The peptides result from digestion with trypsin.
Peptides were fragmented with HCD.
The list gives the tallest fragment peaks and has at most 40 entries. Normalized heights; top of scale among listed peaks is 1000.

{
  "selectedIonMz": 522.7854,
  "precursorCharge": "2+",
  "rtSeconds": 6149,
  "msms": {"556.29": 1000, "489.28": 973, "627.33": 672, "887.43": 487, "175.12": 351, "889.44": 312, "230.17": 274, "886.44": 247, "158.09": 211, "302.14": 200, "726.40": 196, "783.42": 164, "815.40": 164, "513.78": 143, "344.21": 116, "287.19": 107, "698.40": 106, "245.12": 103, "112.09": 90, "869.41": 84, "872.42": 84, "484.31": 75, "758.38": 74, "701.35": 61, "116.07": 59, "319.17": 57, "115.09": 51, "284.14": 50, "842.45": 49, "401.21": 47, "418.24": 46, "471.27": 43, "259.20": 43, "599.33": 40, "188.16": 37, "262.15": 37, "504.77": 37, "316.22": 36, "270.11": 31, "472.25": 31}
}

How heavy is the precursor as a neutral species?
Evaluating 2 × (m/z − 1.00728) gives 1043.556 Da.

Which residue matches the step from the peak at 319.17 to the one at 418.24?
The gap comes to 99.07. The residue that fits is valine (V), residue mass 99.07.

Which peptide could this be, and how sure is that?
[+229.1629]-GGPDAVGSR - confident, 99%

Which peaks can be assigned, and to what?
556.29 → b4
489.28 → y5
627.33 → b5
175.12 → y1
230.17 → cleaved tag
158.09 → y1-NH3
302.14 → y3-NH3
726.40 → b6
783.42 → b7
513.78 → parent-H2O^2
344.21 → b2
287.19 → b1
698.40 → a6
245.12 → y2-NH3
112.09 → immonium R-NH3
758.38 → y8
701.35 → y7
319.17 → y3
401.21 → y4-NH3
418.24 → y4
471.27 → y5-H2O
259.20 → a1
599.33 → a5
262.15 → y2
316.22 → a2
270.11 → int. GPD
472.25 → y5-NH3

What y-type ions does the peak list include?
y1, y2, y3, y4, y5, y7 and y8.

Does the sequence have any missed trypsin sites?
None were missed.

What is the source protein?
Uncharacterized protein (CHLRE_01g025400v5, A0A2K3E6E5), residues 1436 to 1444.

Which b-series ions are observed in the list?
b1, b2, b4, b5, b6 and b7.